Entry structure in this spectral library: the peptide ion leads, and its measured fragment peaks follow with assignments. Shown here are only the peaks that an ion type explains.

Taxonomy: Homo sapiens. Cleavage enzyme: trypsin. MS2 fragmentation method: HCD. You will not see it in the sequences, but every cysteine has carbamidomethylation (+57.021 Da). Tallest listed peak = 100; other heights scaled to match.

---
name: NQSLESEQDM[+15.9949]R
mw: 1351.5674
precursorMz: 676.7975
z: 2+
mzs: [175.120,201.125,215.115,225.100,226.084,243.111,243.136,244.094,258.159,312.132,313.113,322.157,330.141,425.218,437.185,501.247,565.244,610.769,630.290,694.284,717.322,781.322,846.370,892.349,910.363,959.449,1023.449,1046.486,1092.467,1110.483]
intensities: [5,2,3,3,59,100,5,4,16,42,14,31,25,18,14,4,19,4,5,15,34,58,41,15,72,31,44,76,15,84]
ann: ["y1","internal SL","a2","b2-H2O","b2-NH3","b2","internal LE","internal QD","y2-CH4SO","b3-H2O","b3-NH3","y2","b3","b4-H2O","y3","y4-CH4SO","y4","y10-H2O²⁺","y5-CH4SO","y5","y6-CH4SO","y6","y7-CH4SO","y7-H2O","y7","y8-CH4SO","y8","y9-CH4SO","y9-H2O","y9"]
Match probability: 99%